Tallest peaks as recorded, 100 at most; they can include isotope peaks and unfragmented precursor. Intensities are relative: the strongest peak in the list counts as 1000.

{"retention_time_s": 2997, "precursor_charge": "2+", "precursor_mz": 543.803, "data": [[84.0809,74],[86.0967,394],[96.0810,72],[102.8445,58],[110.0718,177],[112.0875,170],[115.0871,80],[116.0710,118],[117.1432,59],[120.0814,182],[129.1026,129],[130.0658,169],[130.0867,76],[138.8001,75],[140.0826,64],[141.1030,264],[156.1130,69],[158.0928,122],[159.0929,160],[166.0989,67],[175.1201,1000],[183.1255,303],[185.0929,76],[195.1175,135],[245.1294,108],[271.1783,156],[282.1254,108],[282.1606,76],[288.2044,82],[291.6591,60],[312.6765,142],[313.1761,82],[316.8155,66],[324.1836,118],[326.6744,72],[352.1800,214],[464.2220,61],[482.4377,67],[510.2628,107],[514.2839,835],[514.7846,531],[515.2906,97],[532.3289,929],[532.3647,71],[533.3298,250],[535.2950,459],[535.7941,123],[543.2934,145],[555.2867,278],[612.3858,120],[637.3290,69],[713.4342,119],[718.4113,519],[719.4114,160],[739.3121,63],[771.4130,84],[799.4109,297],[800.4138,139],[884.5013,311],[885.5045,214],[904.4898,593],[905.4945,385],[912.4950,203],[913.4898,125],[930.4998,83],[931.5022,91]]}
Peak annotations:
175.1201 y1
288.2044 y2
532.3289 y4
718.4113 y5
904.4898 y6
183.1255 b1
555.2867 b3
326.6744 b4 2+
799.4109 b5
912.4950 b6
158.0928 y1-NH3
271.1783 y2-NH3
352.1800 b2-NH3
771.4130 a5
884.5013 a6
535.2950 p-NH3 2+
245.1294 int PF
86.0967 imm L/I
112.0875 imm R-NH3
120.0814 imm F
159.0929 imm W
533.3298 y4 isotope
535.7941 p-NH3 2+ isotope
719.4114 y5 isotope
800.4138 b5 isotope
885.5045 a6 isotope
905.4945 y6 isotope
ID: (+26.02)-RWWPFLR
ID confidence: probable, 90%
PTMs: an acetaldehyde adduct on the N-terminus
Theoretical neutral mass: 1085.5923 Da
Share of listed intensity explained: 61%
Order not shown by the fragments: none

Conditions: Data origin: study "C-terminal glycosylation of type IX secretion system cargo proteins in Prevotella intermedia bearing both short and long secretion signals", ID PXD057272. The sample was prepared from Prevotella intermedia ATCC 25611 = DSM 20706. Recorded for this sample: strain: ATCC 25611; medium: brain-heart infusion and tryptic soy broth with hemin, vitamin K and cysteine; time: 24 h growth. Protease used: trypsin. The mass spectrometer was Orbitrap Fusion Lumos.